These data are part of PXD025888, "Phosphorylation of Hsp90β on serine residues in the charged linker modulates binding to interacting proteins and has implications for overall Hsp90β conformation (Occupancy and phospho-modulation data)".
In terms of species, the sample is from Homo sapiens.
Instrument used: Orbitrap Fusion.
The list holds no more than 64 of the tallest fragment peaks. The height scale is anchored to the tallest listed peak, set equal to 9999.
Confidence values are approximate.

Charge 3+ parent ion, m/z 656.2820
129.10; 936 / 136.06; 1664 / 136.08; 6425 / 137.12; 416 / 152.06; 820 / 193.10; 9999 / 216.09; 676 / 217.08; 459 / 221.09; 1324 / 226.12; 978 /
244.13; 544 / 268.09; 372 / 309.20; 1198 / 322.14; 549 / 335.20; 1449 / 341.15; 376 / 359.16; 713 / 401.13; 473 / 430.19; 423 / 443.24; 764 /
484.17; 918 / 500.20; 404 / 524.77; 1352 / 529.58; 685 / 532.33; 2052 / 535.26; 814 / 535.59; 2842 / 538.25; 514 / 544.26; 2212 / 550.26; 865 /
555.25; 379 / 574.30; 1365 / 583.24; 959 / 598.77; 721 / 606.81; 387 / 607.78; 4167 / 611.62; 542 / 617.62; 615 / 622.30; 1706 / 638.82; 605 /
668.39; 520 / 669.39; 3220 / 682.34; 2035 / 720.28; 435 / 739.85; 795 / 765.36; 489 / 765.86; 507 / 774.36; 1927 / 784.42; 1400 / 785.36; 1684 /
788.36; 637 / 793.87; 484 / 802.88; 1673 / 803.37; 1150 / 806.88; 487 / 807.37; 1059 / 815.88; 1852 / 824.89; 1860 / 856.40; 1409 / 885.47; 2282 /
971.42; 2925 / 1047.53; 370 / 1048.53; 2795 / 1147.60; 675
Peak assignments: 309.20 y3 +PGK[Label:13C(6)15N(2)]; 532.33 y5 +GR[Label:13C(6)15N(4)]; 669.39 y6 +H; 335.20 y6 2+; 784.42 y7 +D; 885.47 y8 +T; 443.24 y8 2+; 1048.53 y9 +Y; 524.77 y9 2+; 1147.60 y10 +V; 574.30 y10 2+; 638.82 y11 2+ +E; 682.34 y12 2+ +S; 739.85 y13 2+ +D; 221.09 b2 +GY; 322.14 b3 +T; 137.12 y1-H2O; 774.36 y14-H3PO4 2+; 824.89 y15-H3PO4 2+; 193.10 a2; 217.08 SE internal; 136.08 Imm-Y
Top candidate: GYTS[Phospho]DSEVYTDHGR[Label:13C(6)15N(4)]PGK[Label:13C(6)15N(2)]
Certainty: 98%
Modified residues: phosphorylation on S4, a heavy SILAC label on R14 and a heavy SILAC label on K17
Chemical formula: C67[13C]12H118N17[15N]6O33P
Precursor mass error: +0.9 ppm
Intensity explained: 51%
Protein: Golgi-specific brefeldin A-resistance guanine nucleotide exchange factor 1 (GBF1, Q92538)
Neutral mass: 1965.824 Da
Order not shown by the fragments: G1-Y2, G13-R14, P15-K17